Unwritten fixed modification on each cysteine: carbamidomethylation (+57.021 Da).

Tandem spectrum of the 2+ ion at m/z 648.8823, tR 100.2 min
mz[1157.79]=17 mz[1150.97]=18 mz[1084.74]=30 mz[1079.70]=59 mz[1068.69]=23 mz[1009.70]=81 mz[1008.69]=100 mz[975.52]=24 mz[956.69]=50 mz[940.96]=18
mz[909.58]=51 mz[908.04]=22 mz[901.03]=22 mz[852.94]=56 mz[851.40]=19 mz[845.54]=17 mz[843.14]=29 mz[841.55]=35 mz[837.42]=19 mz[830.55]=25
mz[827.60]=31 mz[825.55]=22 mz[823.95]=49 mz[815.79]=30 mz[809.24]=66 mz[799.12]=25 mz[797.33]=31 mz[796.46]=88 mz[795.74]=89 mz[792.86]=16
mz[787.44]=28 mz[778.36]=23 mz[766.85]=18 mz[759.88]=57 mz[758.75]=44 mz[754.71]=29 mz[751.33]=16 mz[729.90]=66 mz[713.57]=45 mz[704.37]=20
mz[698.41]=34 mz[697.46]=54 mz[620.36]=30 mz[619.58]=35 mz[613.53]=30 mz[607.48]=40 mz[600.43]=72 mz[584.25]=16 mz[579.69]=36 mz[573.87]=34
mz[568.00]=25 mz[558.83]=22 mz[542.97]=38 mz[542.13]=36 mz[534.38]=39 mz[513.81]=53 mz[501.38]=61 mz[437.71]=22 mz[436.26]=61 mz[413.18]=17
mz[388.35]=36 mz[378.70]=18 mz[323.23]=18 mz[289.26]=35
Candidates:
- [Formyl]-ALQDQLVLVAAK (confidence 0.80)
Measured neutral mass: 1295.750 Da
Marked peaks: 289.26 (y3) | 323.23 (b3-H2O) | 388.35 (y4) | 501.38 (y5) | 542.97 (y10 2+) | 584.25 (b5) | 600.43 (y6) | 697.46 (b6) | 713.57 (y7) | 796.46 (b7) | 797.33 (b7 iso1) | 841.55 (y8) | 909.58 (b8) | 956.69 (y9) | 1008.69 (b9) | 1009.70 (b9 iso1) | 1079.70 (b10) | 1084.74 (y10)

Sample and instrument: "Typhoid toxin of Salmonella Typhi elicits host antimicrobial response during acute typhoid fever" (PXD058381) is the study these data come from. The analysed material came from Homo sapiens. The sample: material: blood plasma, immunodepleted of 14 abundant proteins. Enzyme: trypsin. Precursors were fragmented using CID; instrument: LTQ Orbitrap Elite. MS2 resolution: low (0.5 m/z tolerance).